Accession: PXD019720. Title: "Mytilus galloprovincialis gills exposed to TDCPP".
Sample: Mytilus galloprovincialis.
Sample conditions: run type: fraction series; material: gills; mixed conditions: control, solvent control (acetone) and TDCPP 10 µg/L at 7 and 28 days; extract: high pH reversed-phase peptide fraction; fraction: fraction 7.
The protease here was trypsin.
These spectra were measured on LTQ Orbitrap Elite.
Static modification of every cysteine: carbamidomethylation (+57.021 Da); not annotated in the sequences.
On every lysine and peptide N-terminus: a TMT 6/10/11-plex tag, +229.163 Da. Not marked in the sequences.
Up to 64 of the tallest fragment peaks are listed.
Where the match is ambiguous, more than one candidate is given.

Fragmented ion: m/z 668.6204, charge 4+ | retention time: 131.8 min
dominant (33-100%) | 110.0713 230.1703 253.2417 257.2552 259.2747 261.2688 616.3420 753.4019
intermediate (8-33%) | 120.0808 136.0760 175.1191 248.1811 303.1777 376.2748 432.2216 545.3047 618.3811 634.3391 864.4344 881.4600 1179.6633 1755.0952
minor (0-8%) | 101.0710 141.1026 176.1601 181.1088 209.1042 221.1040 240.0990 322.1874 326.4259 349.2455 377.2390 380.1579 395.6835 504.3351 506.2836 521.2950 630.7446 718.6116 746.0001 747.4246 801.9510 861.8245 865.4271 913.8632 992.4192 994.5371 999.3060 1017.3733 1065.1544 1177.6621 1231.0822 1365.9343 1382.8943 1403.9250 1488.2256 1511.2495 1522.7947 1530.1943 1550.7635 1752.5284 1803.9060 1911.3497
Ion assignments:
101.0710 immonium Q
110.0713 immonium H
120.0808 immonium F
175.1191 y1
230.1703 intact tag
303.1777 y2
322.1874 int. HAI
349.2455 a1
377.2390 b1
432.2216 y3
506.2836 b2
545.3047 y4
616.3420 y5
634.3391 b3
747.4246 b4
753.4019 y6
801.9510 b10-H2O^2
864.4344 y7-NH3
881.4600 y7
994.5371 y8
1550.7635 y14-NH3
Top hit: FEQIKEQSATGLQHAIEQR
Assignment confidence: 99%
Not ruled out: -
PTMs: only the fixed ones; Calculated mass: 2670.4495 Da; Matched intensity: 40%; Backbone bonds with an ion: 12 of 18; Protein match: Vacuolar protein sorting-associated protein 13A/C (MGAL_10B070249, A0A8B6GML2); Position in protein: 621-639; Measured neutral mass: 2670.452 Da; Order not shown by the fragments: K5-G11